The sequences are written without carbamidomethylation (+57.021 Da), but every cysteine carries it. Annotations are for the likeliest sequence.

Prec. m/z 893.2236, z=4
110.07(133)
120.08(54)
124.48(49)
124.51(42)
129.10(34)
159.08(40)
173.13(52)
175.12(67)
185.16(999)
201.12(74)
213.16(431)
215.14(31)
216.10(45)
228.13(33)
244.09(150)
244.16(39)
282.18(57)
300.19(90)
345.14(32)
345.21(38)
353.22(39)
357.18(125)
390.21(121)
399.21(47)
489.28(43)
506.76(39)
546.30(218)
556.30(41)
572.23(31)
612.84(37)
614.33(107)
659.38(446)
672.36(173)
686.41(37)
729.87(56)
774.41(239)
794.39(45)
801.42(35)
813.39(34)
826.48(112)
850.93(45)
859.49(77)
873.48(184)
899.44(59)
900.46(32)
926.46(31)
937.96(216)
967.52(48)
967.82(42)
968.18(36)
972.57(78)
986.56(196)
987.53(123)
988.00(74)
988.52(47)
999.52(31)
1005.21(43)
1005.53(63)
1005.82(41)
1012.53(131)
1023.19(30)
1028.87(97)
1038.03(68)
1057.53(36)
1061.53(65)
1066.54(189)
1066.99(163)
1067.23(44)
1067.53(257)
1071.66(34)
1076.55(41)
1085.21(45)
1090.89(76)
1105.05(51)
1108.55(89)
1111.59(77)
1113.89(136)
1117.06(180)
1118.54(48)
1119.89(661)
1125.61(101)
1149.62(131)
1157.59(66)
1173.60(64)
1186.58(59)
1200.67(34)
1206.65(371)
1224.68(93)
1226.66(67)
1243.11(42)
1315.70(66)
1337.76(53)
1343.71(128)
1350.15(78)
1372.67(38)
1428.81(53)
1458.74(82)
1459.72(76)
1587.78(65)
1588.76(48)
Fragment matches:
mz,ion
110.07,H immonium
159.08,SA internal
173.13,LS-CO internal
175.12,y1
185.16,a2
201.12,LS internal
213.16,b2
215.14,LT internal
216.10,GGT internal
282.18,b3-H2O
300.19,b3
353.22,b4-H2O
390.21,y4
399.21,PGML internal
489.28,y5
546.30,y6
556.30,b11²⁺
612.84,b12²⁺
659.38,y7
672.36,y13²⁺
729.87,y14²⁺
774.41,y8
794.39,y15²⁺
826.48,b8
850.93,y16²⁺
873.48,y9
937.96,y18²⁺
967.52,y28³⁺
986.56,y10
1005.21,y29³⁺
1028.87,y30³⁺
1038.03,y20²⁺
1057.53,y21-H2O²⁺
1066.54,y21²⁺
1067.23,y31³⁺
1090.89,y32³⁺
1108.55,y22-NH3²⁺
1111.59,b11
1117.06,y22²⁺
1119.89,y33³⁺
1149.62,y11
1157.59,y34³⁺
1173.60,y23²⁺
1206.65,y12
1224.68,b12
1337.76,b13
1343.71,y13
1458.74,y14
1587.78,y15
Leading candidate: VLSADALRPGMLLTGTVSSLEDHGYLVDIGVGGTR
ID confidence: 0.99
Not ruled out: none in contention
Modifications: none | Theoretical neutral mass: 3568.8559 Da | Error: +2.6 ppm | Explained intensity: 68% | Cleavages seen: 28 of 34 | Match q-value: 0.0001 | Species: Mus musculus | Neutral mass: 3568.865 Da

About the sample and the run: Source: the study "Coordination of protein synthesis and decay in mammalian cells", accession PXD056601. The sample was sourced from Mus musculus. Protease: trypsin. Run on Orbitrap Exploris 480, fragmented with HCD.